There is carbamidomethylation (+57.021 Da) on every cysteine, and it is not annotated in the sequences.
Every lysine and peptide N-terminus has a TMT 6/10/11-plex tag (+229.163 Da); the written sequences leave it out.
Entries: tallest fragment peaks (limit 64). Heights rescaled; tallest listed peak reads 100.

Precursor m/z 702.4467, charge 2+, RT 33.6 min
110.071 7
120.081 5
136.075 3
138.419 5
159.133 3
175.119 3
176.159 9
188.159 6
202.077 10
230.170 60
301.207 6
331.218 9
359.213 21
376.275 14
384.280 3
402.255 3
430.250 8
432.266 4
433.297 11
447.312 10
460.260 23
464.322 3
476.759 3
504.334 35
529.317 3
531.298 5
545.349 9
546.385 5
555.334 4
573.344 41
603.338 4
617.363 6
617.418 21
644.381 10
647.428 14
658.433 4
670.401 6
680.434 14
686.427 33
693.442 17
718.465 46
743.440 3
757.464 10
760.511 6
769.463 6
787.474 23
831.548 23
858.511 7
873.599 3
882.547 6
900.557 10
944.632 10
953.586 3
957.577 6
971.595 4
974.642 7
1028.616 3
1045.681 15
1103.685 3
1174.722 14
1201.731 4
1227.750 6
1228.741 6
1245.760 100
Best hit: ETLITLGKA
Confidence: confident
Modified residues: only the fixed ones; Precursor error: -0.9 ppm; Matched intensity: 56%; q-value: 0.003; Precursor neutral mass: 1402.879 Da
Annotated peaks: whole tag at 230.170; a1 at 331.218; b1 at 359.213; a2 at 432.266; y2 at 447.312; b2 at 460.260; y3 at 504.334; a3 at 545.349; b3-H2O at 555.334; b3 at 573.344; y4 at 617.418; a4 at 658.433; b4 at 686.427; precursor-H2O 2+ at 693.442; y5 at 718.465; b5-H2O at 769.463; b5 at 787.474; y6 at 831.548; b6-H2O at 882.547; b6 at 900.557; y7 at 944.632; b7 at 957.577; y8 at 1045.681

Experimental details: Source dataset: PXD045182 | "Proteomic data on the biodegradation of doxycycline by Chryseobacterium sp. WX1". The origin of the sample is Chryseobacterium sp. P567. Sample conditions: strain: WX1; material: cells; time: 24 h; medium: doxycycline degradation medium. The protease here was trypsin. Measured on Orbitrap Exploris 480 (HCD).